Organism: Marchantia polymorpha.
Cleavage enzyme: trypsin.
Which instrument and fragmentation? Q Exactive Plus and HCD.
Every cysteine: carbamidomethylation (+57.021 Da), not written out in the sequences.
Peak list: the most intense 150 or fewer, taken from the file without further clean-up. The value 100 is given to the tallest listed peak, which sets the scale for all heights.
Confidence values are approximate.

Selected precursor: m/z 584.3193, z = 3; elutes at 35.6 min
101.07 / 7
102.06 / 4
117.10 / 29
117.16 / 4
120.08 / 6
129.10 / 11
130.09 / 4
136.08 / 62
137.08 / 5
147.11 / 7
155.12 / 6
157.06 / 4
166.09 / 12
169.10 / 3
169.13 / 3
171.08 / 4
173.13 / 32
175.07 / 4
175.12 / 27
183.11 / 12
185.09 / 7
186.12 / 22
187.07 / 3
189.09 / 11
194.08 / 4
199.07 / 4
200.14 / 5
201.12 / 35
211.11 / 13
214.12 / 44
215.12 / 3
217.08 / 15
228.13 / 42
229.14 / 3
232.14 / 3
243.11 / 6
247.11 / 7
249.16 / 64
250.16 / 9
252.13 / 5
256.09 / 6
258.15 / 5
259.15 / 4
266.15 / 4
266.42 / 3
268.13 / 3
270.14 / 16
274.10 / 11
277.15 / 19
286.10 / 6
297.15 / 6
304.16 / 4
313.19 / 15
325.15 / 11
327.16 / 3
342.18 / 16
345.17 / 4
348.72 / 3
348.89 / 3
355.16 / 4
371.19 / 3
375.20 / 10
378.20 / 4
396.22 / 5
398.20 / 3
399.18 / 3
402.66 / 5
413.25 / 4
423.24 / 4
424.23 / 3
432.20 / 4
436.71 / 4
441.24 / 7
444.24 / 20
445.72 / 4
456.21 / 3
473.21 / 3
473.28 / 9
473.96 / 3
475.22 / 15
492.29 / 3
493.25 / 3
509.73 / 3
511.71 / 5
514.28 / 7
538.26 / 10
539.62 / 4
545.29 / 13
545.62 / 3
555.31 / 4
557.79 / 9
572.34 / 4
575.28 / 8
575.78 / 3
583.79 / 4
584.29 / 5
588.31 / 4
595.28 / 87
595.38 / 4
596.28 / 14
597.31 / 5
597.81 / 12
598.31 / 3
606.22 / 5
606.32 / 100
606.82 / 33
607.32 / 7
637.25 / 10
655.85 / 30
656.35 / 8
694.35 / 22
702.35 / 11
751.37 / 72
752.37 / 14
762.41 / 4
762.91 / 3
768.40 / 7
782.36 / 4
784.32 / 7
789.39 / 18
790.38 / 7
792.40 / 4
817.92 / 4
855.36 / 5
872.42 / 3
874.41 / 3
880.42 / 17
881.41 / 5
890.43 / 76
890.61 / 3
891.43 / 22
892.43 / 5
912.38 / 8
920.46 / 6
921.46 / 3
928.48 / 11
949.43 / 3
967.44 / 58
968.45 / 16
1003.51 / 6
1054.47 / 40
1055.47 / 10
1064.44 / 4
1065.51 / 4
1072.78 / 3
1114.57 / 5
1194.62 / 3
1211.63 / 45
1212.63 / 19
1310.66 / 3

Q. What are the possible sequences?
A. VQNVVPSVNQNKPAEK - near certain, 99%

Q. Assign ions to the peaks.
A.
mz,ion
101.07,Q immonium
102.06,E immonium
129.10,y1-H2O
130.09,y1-NH3
147.11,y1
200.14,a2
211.11,b2-NH3
228.13,b2
229.14,b2 iso1
258.15,y2-H2O
313.19,internal NVV
325.15,b3-NH3
342.18,b3
398.20,internal PSVN
413.25,a4
423.24,b4-H2O
441.24,b4
444.24,y4
514.28,y9++
555.31,y5-NH3
557.79,y10++
572.34,y5
597.81,y11-NH3++
598.31,y11-NH3++ iso1
606.32,y11++
606.82,y11++ iso1
607.32,y11++ iso2
655.85,y12++
656.35,y12++ iso1
762.41,y14++
762.91,y14++ iso1
817.92,y15-NH3++
928.48,y8
1211.63,y11
1212.63,y11 iso1

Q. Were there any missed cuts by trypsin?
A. The peptide contains none.

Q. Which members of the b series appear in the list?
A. b2, b3 and b4.

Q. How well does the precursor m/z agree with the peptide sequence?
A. The deviation from the calculated m/z of 584.3197 is -0.7 ppm.